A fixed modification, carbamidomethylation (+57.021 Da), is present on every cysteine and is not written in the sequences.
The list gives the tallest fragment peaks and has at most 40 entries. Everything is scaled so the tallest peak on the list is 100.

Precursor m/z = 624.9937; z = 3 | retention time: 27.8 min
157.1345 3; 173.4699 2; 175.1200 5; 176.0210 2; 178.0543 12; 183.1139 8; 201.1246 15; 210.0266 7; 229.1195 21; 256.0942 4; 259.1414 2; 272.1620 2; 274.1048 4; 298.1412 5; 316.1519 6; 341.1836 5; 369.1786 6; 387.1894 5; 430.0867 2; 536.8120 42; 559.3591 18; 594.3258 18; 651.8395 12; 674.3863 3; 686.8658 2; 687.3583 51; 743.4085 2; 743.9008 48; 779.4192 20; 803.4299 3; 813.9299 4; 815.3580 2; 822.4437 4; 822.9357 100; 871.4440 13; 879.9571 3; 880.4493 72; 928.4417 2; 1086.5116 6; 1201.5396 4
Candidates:
1) IDSALADDLREN[+0.9840]GLLTR - high
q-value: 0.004
Protein's organism: Kuenenia stuttgartiensis
Neutral mass: 1871.959 Da
Matched peaks: 175.1200 = y1; 201.1246 = a2; 229.1195 = b2; 256.0942 = int DSA-H2O; 259.1414 = y2-NH3; 272.1620 = int SAL; 274.1048 = int DSA; 298.1412 = b3-H2O; 316.1519 = b3; 369.1786 = b4-H2O; 387.1894 = b4; 536.8120 = y9++; 559.3591 = y5; 594.3258 = y10++; 651.8395 = y11++; 674.3863 = y6; 687.3583 = y12++; 743.9008 = y13++; 779.4192 = y14++; 803.4299 = y7; 813.9299 = y15-H2O++; 822.9357 = y15++; 871.4440 = y16-H2O++; 880.4493 = y16++

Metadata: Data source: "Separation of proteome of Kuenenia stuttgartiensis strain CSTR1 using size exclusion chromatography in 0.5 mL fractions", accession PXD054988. organism=Candidatus Kuenenia stuttgartensis. Cell extract of the anammox bacterium Kuenenia stuttgartiensis strain CSTR1 was separated by size exclusion chromatography into 0.5 mL fractions. Each fraction and the crude extract were analysed by shotgun proteomics to map protein elution profiles. Digest: trypsin. Fragmentation: HCD; instrument: Orbitrap Fusion.